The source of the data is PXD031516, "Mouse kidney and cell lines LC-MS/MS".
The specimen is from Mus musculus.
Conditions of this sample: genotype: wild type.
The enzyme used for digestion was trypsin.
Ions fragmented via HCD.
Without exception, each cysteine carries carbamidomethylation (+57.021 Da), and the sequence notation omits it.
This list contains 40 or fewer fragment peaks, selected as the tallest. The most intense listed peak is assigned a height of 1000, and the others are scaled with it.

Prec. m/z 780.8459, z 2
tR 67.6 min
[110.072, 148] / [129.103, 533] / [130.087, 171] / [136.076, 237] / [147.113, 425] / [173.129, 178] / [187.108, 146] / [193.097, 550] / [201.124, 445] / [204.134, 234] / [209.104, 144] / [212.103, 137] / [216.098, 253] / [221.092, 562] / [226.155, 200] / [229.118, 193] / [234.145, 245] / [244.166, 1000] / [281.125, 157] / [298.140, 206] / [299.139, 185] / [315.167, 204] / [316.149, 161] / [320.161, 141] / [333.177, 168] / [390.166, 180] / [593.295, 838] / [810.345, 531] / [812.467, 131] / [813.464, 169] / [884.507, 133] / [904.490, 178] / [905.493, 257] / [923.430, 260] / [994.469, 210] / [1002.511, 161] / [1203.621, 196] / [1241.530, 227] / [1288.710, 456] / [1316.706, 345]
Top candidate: GYVSCALGCPYEGK
Confidence in the match: very high
Monoisotopic mass: 1559.6749 Da | Precursor mass error: +1.5 ppm | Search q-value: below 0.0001 | Precursor neutral mass: 1559.677 Da | Order not fixed by the main ion series: G1-Y2, S4-C5, G8-C9, P10-Y11
Fragment annotation:
* 129.103 = y1-H2O
* 130.087 = y1-NH3
* 136.076 = imm(Y)
* 147.113 = y1
* 187.108 = y2-NH3
* 193.097 = a2
* 204.134 = y2
* 221.092 = b2
* 315.167 = y3-H2O
* 316.149 = y3-NH3
* 320.161 = b3
* 333.177 = y3
* 390.166 = int. PYE
* 593.295 = y5
* 810.345 = y7
* 923.430 = y8
* 994.469 = y9
* 1241.530 = y11